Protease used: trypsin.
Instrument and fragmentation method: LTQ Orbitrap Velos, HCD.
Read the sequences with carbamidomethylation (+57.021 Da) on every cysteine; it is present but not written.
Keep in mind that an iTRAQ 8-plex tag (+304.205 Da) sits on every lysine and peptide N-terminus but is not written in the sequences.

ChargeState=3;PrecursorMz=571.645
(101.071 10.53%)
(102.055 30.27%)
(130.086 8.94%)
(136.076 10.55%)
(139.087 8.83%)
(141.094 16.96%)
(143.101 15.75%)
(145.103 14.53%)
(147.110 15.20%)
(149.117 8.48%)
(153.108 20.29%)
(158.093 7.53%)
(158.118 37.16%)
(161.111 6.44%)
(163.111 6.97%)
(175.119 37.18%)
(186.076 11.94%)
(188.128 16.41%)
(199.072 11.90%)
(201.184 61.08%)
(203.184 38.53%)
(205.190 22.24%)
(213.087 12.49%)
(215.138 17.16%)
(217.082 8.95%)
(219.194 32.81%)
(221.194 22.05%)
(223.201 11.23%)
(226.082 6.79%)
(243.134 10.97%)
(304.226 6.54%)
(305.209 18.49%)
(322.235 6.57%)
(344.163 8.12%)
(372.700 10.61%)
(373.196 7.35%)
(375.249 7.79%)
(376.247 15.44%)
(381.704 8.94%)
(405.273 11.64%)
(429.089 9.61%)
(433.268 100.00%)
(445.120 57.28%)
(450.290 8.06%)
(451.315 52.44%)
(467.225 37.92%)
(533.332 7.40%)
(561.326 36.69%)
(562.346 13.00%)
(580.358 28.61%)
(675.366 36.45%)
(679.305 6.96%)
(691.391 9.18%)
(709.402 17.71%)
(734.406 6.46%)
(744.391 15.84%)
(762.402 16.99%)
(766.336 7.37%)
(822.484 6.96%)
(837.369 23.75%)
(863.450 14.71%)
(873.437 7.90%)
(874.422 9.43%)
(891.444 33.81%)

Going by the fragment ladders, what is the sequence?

The precursor at m/z 571.645, charge 3+, has a neutral mass of 1711.913 Da.

Stepping through the y ions from the C-terminus, beginning from water plus a proton (19.018):
y1 451.315: +432.297 = K(+304.21)
y2 580.358: +129.043 = E
y3 709.402: +129.044 = E
y4 822.484: +113.082 = L/I
End of the y ladder to MH+: 890.44 = a gap, left open

b ladder, starting at 1.007 for a proton, read from the N-terminus:
b1 433.268: +432.261 = Q with the terminal +304.21
b2 561.326: +128.058 = Q
b3 675.366: +114.040 = N
b4 762.402: +87.036 = S
b5 891.444: +129.042 = E

Sequence matched: QQNSELEEK (theoretical mass 1711.920 Da). Note that the steps do not separate L from I.

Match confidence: 99%
Annotated peaks:
- immonium Q, 101.071
- immonium E, 102.055
- tag ion, 305.209
- a1+, 405.273
- b1+, 433.268
- y1+, 451.315
- a2+, 533.332
- b2+, 561.326
- y2-H2O+, 562.346
- y2+, 580.358
- b3+, 675.366
- y3-H2O+, 691.391
- y3+, 709.402
- a4+, 734.406
- b4-H2O+, 744.391
- b4+, 762.402
- y4+, 822.484
- a5+, 863.450
- b5-H2O+, 873.437
- b5-NH3+, 874.422
- b5+, 891.444